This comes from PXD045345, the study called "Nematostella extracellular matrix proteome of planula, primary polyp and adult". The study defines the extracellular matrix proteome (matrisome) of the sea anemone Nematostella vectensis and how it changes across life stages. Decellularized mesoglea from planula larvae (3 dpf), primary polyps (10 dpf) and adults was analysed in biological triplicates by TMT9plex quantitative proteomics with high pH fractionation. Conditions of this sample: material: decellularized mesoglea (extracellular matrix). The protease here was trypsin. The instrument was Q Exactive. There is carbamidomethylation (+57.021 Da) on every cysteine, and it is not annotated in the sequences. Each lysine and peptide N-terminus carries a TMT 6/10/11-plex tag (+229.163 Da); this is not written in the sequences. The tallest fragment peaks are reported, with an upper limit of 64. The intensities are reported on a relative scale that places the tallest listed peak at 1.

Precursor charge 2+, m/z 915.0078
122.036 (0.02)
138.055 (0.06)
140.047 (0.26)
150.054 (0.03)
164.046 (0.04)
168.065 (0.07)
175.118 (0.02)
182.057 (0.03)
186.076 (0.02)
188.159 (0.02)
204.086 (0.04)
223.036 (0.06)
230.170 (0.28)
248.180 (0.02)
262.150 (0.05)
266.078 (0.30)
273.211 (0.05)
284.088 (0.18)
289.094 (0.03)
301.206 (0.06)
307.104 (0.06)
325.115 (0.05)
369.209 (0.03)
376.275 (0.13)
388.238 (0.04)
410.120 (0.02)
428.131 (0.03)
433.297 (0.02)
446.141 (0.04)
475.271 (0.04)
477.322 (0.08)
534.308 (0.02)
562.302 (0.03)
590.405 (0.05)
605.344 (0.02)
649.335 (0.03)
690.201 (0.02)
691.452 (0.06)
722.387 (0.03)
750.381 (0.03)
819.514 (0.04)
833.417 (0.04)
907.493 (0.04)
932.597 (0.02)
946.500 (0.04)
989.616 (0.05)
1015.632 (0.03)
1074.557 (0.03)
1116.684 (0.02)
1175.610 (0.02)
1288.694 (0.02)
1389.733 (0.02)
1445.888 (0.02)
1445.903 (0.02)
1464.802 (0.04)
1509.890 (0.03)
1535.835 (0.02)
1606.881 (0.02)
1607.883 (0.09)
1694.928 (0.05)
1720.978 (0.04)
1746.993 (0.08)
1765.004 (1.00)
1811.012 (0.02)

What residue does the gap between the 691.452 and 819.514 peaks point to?
Observed difference: 128.062. Matching residue: glutamine (Q). Residue mass: 128.059.

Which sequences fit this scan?
ASSSSTM[Oxidation]LQTLTK
Confidence in the match: 0.99

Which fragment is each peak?
230.170 intact tag
273.211 a1
301.206 b1
376.275 y1
388.238 b2
475.271 b3
477.322 y2
534.308 a4
562.302 b4
590.405 y3
649.335 b5
691.452 y4
722.387 a6
750.381 b6
819.514 y5
833.417 b7-CH4SO
932.597 y6
946.500 b8-CH4SO
1015.632 y7-CH4SO
1074.557 b9-CH4SO
1116.684 y8-CH4SO
1175.610 b10-CH4SO
1288.694 b11-CH4SO
1389.733 b12-CH4SO
1464.802 y12-CH4SO

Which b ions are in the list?
b1, b2, b3, b4, b5 and b6.

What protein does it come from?
carbonic anhydrase (NEMVEDRAFT_v1g170763, A7SHS9), residues 31 to 43.

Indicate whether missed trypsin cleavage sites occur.
Missed cleavages: none.

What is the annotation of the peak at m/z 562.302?
It is b4 at m/z 562.302: the first 4 residues (ASSS), charge 1+.